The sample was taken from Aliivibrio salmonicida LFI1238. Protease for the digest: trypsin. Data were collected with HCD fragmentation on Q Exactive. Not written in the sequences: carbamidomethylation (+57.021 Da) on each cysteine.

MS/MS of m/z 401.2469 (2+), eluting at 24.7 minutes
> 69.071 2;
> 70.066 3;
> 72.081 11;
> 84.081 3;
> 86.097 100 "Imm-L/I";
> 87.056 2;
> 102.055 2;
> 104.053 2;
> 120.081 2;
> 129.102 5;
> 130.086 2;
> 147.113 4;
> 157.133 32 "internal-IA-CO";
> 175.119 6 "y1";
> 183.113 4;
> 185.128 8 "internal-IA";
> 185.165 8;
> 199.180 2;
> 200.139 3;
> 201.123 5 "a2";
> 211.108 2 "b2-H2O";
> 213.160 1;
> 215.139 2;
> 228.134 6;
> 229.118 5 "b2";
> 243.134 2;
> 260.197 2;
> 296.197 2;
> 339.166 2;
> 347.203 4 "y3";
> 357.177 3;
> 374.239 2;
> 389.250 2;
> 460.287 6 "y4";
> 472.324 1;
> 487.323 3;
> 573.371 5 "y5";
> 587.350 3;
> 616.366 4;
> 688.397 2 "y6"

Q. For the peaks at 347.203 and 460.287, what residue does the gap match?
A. Gap of 113.084 observed, consistent with residue mass 113.084 for leucine or isoleucine (L/I).

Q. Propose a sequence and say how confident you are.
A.
  IDLIATR 99%

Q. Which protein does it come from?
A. Phosphate acetyltransferase (pta, B6EI60), residues 224 to 230.

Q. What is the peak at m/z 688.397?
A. Peak at m/z 688.397, assigned y6: the last 6 residues (DLIATR), charge 1+.